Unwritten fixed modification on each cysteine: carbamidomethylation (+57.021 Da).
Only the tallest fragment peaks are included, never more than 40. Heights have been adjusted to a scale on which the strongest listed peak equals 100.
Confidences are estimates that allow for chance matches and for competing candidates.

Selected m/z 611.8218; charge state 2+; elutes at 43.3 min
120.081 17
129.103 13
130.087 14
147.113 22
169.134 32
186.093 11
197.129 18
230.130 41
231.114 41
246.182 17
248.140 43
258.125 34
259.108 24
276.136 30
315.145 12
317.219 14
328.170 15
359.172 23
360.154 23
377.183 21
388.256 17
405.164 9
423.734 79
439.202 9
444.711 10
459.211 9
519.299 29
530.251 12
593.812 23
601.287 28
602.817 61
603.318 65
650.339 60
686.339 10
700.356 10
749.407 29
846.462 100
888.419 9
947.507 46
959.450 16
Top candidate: QFTPVMMAAVK (very strong)
PTMs: none | Formula: C55H91N13O14S2 | Monoisotopic mass: 1221.6250 Da | Precursor mass error: +3.3 ppm | Source protein: Zinc finger protein ubi-d4 (DPF2, Q92785) | Species: Homo sapiens | Residues the ladder does not order: Q1-F2
Matched peaks:
Imm-F 120.081
y1-H2O 129.103
y1-NH3 130.087
y1 147.113
internal-PV-CO 169.134
internal-PV 197.129
y2 246.182
a2 248.140
b2-H2O 258.125
b2-NH3 259.108
b2 276.136
y3 317.219
internal-PVM 328.170
b3-H2O 359.172
b3-NH3 360.154
b3 377.183
y4 388.256
internal-MMAA 405.164
y8++ 423.734
internal-PVMM 459.211
y5 519.299
internal-PVMMA 530.251
internal-PVMMAA 601.287
parent-H2O++ 602.817
parent-H2O++ isotope 603.318
y6 650.339
b6-H2O 686.339
y7 749.407
y8 846.462
b8-H2O 888.419
y9 947.507
b9-H2O 959.450

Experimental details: The material is from Homo sapiens. Fragmentation used: HCD.